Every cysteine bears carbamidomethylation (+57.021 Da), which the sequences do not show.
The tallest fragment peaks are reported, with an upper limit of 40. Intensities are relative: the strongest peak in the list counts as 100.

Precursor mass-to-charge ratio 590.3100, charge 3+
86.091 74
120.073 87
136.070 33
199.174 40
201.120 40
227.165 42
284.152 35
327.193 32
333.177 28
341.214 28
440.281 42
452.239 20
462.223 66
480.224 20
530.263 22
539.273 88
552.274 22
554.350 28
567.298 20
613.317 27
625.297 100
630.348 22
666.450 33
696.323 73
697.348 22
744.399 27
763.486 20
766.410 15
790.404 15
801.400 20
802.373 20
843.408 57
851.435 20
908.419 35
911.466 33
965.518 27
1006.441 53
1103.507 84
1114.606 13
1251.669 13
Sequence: ILVNILPYFAYEGTR (confidence 90%)
PTMs: none; Molecular formula: C85H129N19O22; Theoretical neutral mass: 1767.9560 Da; Mass error: -27.0 ppm; Share of listed intensity explained: 36%
What each peak is:
int. NIL: 341.21
b4: 440.28
y4: 462.22
y5: 625.30
b6: 666.45
y6: 696.32
y7: 843.41
y8: 1006.44
y9: 1103.51

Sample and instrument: Sampled organism(s): Homo sapiens. Sample details: strain: induced pluripotent stem cell line 606A1, passage 46; material: cell lysate. Protein digestion was performed with trypsin. Mass spectrometer used: TripleTOF 5600.